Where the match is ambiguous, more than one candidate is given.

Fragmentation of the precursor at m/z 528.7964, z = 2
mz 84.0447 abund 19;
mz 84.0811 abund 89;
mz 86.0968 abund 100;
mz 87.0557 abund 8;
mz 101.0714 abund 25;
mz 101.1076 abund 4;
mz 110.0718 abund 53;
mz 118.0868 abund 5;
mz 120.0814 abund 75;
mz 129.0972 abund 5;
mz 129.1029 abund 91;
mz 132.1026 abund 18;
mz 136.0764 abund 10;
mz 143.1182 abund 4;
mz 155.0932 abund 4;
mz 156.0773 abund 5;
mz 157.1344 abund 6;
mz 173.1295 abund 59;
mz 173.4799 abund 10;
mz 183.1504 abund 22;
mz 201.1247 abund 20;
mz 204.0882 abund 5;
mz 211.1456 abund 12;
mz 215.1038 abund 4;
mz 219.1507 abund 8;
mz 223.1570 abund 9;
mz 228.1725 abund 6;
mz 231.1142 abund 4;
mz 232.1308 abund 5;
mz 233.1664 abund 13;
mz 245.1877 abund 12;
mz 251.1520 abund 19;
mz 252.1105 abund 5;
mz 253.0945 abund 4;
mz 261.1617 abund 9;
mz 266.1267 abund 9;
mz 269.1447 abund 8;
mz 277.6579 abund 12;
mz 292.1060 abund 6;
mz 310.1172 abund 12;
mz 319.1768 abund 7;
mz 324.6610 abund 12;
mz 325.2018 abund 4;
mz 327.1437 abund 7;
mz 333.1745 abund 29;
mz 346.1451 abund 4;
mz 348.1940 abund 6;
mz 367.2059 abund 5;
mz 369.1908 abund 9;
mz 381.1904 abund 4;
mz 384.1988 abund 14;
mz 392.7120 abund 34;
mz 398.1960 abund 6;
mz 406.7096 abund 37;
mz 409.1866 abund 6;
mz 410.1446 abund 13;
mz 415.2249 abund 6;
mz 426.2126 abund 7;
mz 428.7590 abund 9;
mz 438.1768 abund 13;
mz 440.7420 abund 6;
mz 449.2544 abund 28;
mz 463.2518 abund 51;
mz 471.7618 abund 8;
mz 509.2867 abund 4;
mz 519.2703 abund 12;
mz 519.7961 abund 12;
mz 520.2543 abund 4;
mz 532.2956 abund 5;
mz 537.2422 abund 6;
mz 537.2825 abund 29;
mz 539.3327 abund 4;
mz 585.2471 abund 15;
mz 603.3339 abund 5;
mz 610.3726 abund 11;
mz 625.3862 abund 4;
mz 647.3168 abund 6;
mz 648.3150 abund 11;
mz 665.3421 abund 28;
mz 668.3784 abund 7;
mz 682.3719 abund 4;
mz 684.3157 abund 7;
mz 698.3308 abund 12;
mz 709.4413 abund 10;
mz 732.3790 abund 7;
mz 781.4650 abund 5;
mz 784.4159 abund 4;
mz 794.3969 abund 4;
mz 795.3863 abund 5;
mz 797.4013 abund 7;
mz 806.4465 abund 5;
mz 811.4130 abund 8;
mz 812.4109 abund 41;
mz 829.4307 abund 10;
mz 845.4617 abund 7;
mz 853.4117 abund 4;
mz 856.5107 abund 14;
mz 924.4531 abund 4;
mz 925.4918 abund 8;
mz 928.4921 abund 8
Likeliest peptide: KVGDHQFLL, very high, 99%
Mods: none | Theoretical neutral mass: 1055.5764 Da | Share of listed intensity explained: 56% | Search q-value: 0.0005 | Taxon: Homo sapiens | Precursor neutral mass: 1055.578 Da
Peak assignments: 84.04 [immonium Q-NH3], 84.08 [immonium K-NH3], 86.10 [immonium L/I], 101.07 [immonium Q], 101.11 [a1], 110.07 [immonium H], 120.08 [immonium F], 132.10 [y1], 211.15 [b2-NH3], 228.17 [b2], 233.17 [int(FL-CO)], 245.19 [y2], 253.09 [int(DH)], 261.16 [int(FL)], 266.13 [int(HQ)], 269.14 [b5++], 310.12 [int(GDH)], 324.66 [b6-NH3++], 333.17 [b6++], 398.20 [b7-NH3++], 406.71 [b7++], 409.19 [int(VGDH)], 438.18 [int(GDHQ)], 463.25 [b8++], 509.29 [a5], 519.27 [b5-H2O], 519.80 [p-H2O++], 520.25 [b5-NH3], 537.28 [b5], 648.32 [b6-NH3], 665.34 [b6], 784.42 [a7], 794.40 [b7-H2O], 795.39 [b7-NH3], 811.41 [y7-H2O], 812.41 [b7], 829.43 [y7], 925.49 [b8], 928.49 [y8]
Apparently also in the isolation window: SLFVKLHNV, charge 2, m/z 528.81; its peaks: 118.09 [y1], 201.12 [b2], 232.13 [y2], 348.19 [b3], 369.19 [y3], 610.37 [y5], 709.44 [y6], 856.51 [y7]

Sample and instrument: Origin (species): Homo sapiens. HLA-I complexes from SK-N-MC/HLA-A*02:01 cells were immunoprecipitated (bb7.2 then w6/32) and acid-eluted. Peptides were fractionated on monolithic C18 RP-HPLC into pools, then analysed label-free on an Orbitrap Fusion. Recorded for this sample: run type: fraction series; strain: SK-N-MC expressing HLA-A*02:01; material: cells; health: Ewing sarcoma; treatment: interferon gamma; dose: 100 IU/mL; time: 24 h; extract: HLA class I peptides (bb7.2 immunoprecipitation); fraction: 3. Keep in mind that nobody digested this sample with a protease before measuring it. Setup: Orbitrap Fusion, HCD.